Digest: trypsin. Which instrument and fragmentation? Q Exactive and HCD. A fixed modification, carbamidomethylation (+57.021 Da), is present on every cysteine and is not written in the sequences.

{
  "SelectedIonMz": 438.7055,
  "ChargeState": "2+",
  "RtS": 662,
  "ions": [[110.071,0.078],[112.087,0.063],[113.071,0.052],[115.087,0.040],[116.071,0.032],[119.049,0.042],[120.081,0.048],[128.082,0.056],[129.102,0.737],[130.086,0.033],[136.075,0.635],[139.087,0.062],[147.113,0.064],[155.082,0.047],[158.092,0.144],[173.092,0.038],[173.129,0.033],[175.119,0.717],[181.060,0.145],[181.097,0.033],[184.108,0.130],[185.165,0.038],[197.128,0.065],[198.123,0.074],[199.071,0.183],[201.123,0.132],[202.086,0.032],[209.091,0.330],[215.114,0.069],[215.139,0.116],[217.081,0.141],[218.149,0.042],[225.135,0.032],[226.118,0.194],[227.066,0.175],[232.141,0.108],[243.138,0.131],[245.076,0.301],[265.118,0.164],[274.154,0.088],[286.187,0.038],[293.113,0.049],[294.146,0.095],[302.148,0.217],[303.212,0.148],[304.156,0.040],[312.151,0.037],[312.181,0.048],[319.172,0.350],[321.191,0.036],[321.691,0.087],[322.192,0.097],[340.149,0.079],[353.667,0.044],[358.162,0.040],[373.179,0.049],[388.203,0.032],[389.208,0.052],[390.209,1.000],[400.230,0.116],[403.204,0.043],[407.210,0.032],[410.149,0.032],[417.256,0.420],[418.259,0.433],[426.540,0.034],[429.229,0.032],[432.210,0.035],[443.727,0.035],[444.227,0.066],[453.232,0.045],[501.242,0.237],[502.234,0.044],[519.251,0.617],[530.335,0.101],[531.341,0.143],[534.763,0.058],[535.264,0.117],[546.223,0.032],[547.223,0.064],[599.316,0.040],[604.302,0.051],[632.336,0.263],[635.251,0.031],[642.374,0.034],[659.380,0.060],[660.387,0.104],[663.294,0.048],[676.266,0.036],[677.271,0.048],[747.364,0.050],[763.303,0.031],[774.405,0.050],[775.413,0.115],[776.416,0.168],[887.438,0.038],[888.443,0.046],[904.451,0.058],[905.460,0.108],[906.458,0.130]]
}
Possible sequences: {"EDLEASGR": 0.99}
Modifications: none | Mass error: -2.3 ppm | Intensity explained: 37% | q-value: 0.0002
Fragment matches:
y1	175.119
y2	232.141
y3	319.172
y4	390.209
y5	519.251
y6	632.336
y7	747.364
b2	245.076
b3	358.162
y1-NH3	158.092
y2-NH3	215.114
y3-NH3	302.148
y4-NH3	373.179
y5-H2O	501.242
b2-H2O	227.066
b3-H2O	340.149
a2	217.081
imm(R-NH3)	112.087